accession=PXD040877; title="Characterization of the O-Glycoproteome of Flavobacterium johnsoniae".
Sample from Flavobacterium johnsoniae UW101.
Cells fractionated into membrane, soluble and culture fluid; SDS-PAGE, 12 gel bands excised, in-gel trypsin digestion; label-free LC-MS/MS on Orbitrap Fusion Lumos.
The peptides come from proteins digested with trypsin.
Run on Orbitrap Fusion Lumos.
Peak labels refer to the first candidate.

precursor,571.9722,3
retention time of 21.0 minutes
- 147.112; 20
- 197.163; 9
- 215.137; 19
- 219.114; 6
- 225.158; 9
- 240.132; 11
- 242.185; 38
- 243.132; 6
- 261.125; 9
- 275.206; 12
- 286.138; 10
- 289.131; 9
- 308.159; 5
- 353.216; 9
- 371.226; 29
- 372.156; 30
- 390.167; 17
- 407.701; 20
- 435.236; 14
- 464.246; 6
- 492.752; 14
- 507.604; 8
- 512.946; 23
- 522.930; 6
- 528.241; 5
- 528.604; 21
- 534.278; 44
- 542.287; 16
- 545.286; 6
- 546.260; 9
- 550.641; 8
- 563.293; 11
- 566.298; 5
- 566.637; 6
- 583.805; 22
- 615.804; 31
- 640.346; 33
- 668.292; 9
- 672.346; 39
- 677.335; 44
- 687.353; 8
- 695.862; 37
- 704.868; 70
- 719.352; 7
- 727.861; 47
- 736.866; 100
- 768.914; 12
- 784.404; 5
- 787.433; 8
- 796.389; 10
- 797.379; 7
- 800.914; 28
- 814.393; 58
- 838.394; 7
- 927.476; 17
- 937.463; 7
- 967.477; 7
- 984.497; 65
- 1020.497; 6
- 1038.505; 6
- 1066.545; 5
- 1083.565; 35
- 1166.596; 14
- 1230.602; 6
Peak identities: y1+ +K = 147.112; y2+ +K = 275.206; y3+ +C[+57.0215] = 435.236; y4+ +Q = 563.293; y5+ +N = 677.335; y6+ +H = 814.393; y6++ = 407.701; y7+ +I = 927.476; y7++ = 464.246; y8+ +G = 984.497; y8++ = 492.752; y9+ +V = 1083.565; y9++ = 542.287; y10+ +M[+15.9949] = 1230.602; y10++ = 615.804; y11++ +I = 672.346; y12++ +E = 736.866; y13++ +K = 800.914; y13+++ = 534.278; b2+ +LK = 242.185; b3+ +E = 371.226; b7+ = 787.433; b11++ = 640.346; b13++ +C[+57.0215]K = 784.404; y4-H2O+ = 545.286; y8-NH3+ = 967.477; y9-NH3+ = 1066.545; y10-CH4SO+ = 1166.596; y10-CH4SO++ = 583.805; y12-CH4SO++ = 704.868; y12-H2O++ = 727.861; y13-CH4SO++ = 768.914; b2-NH3+ = 225.158; b3-H2O+ = 353.216; prec-CH4SO+++ = 550.641; prec-NH3+++ = 566.298; EI-CO internal = 215.137; EI internal = 243.132; IM[+15.9949] internal = 261.125; C[+57.0215]K internal = 289.131; EIM[+15.9949]-H2O internal = 372.156; EIM[+15.9949] internal = 390.167; prec-NH3+++ 13C = 566.637
First choice: LKEIM[+15.9949]VGIHNQC[+57.0215]KK, probability 0.99
Mods: oxidation on M5 and carbamidomethylation on C12
Monoisotopic mass: 1712.9066 Da
Precursor mass error: -6.9 ppm
Backbone bonds with an ion: 13 of 13
Protein match: Glutamate dehydrogenase (Fjoh_0708, A5FM33)
Species: Flavobacterium johnsoniae
Precursor neutral mass: 1712.895 Da
Order taken from the database: none